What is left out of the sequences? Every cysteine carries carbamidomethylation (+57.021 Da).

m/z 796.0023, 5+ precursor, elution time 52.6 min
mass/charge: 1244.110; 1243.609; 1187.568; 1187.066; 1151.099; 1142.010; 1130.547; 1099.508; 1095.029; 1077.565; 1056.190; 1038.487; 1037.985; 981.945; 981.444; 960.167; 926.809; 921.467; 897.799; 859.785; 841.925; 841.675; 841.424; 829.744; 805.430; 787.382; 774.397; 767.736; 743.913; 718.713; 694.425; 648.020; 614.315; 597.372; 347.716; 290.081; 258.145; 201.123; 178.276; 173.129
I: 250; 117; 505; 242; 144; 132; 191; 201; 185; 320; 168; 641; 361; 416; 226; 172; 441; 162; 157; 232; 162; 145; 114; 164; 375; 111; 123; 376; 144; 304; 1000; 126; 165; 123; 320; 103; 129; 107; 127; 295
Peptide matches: {"SLGIENPVCEVSNYLFPDCRVISGHQEALRFLQK": "90%"}
PTMs: only the fixed ones
Chemical formula: C175H275N49O53S2
Monoisotopic mass: 3974.9771 Da
Precursor mass error: -0.5 ppm
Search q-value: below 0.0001
Protein match: Malonyl-CoA-acyl carrier protein transacylase, mitochondrial (MCAT, Q8IVS2)
Protein positions: 217-250
Protein's organism: Homo sapiens
Observed mass: 3974.975 Da
Order not fixed by the main ion series: S1-L2, I4-N6, P7-V8, C9-E10, P17-D18, C19-K34
Peak assignments: 648.020 is y16+++, 1077.565 is y18++, 718.713 is y18+++, 1151.099 is y19++, 767.736 is y19+++, 805.430 is y20+++, 859.785 is y21+++, 897.799 is y22+++, 926.809 is y23+++, 1056.190 is y26+++, 201.123 is b2+, 258.145 is b3+, 614.315 is b6+, 1099.508 is b10+, 173.129 is a2+

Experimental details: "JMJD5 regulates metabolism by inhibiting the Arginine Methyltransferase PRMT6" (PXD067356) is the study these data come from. Organisms in this study: Homo sapiens and Mus musculus. The protease here was trypsin. The measurements used Orbitrap Fusion Lumos as the mass spectrometer and HCD for fragmentation.